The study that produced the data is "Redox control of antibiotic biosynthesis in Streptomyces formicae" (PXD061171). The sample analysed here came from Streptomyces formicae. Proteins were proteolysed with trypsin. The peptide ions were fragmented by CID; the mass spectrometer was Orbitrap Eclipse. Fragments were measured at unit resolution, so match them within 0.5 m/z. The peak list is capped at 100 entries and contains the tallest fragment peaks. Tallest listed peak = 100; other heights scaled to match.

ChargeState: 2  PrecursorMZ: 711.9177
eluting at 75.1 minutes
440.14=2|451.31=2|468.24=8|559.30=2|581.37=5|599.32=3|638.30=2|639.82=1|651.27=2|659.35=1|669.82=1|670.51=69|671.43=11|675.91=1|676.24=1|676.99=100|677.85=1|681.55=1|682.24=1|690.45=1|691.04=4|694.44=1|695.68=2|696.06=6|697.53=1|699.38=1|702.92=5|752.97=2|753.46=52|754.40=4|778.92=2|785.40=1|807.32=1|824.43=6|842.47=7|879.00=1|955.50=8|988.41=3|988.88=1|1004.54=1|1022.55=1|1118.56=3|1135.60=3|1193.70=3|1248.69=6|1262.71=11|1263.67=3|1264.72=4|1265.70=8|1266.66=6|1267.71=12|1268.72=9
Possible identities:
1) [+304.2071]-YLGDAPTLIR [very strong, 99%]
Molecular formula: C59[13C]7H108N14[15N]2O18
Error: +0.4 ppm
Explained intensity: 46%
Bond coverage: 7 of 9
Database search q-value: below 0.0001
Observed mass: 1421.821 Da
Stretches of unproven order: G3-D4, P6-T7
Peak identities: 670.51 is y6; 753.46 is b4; 671.43 is y6 iso1; 468.24 is b1; 955.50 is y9; 842.47 is y8; 1248.69 is b9; 702.92 is parent-H2O²⁺; 754.40 is b4 iso1; 1118.56 is b8-NH3; 599.32 is y5; 1135.60 is b8; 1022.55 is b7